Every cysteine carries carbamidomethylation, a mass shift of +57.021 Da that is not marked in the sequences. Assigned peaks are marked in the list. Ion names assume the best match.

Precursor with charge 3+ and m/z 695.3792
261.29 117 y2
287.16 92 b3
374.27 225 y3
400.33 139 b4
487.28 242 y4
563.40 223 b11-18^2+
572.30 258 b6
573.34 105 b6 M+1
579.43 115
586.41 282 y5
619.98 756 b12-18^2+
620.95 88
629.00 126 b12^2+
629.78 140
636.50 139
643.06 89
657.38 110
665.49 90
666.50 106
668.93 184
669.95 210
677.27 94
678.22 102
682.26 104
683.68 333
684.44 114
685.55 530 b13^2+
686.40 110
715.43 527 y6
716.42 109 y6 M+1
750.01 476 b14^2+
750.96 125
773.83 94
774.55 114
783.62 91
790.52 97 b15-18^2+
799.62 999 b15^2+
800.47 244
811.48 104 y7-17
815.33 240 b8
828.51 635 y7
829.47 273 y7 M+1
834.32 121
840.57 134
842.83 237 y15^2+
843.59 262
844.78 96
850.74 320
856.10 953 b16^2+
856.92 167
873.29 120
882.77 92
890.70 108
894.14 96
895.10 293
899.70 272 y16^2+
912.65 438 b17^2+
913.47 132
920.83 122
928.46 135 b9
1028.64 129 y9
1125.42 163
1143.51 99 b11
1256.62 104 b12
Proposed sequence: SAQLGDQDIQSLIEVLLNK
Certainty: 99%
Alternative assignments: none
Modified residues: none
Chemical formula: C90H154N24O32
Error: -0.2 ppm
Share of listed intensity explained: 64%
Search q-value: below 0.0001
Neutral mass: 2083.116 Da

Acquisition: The sample was taken from Magallana gigas. Sample details: material: gill mitochondria; extract: phosphoprotein-enriched mitochondrial proteins. The protease here was trypsin. Low-resolution MS/MS; allow 0.5 m/z on fragment masses.